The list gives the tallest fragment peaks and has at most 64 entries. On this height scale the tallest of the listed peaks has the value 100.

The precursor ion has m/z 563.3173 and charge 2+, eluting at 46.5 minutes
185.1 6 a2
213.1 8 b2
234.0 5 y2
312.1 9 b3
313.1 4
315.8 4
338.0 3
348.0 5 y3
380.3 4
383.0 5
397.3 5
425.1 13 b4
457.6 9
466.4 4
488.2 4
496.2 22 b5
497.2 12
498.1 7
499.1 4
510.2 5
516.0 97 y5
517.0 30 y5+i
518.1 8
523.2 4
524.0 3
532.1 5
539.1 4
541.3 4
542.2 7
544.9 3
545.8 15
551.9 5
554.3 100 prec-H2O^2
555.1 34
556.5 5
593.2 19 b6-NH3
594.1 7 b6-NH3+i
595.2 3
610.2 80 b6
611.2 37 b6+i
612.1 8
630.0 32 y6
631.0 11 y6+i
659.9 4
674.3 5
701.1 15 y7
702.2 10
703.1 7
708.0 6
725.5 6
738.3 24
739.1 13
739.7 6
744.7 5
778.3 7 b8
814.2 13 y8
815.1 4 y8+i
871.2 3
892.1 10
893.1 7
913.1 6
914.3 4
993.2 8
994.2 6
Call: VLVIANPANTN
Assignment confidence: very strong, 99%
Modified residues: none
Chemical formula: C49H84N14O16
Mass error: +1.0 ppm
Explained intensity: 63%
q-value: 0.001
Observed mass: 1124.620 Da

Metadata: Enzyme used for proteolysis: trypsin. Fragmentation was carried out by CID. Fragment tolerance: 0.5 m/z.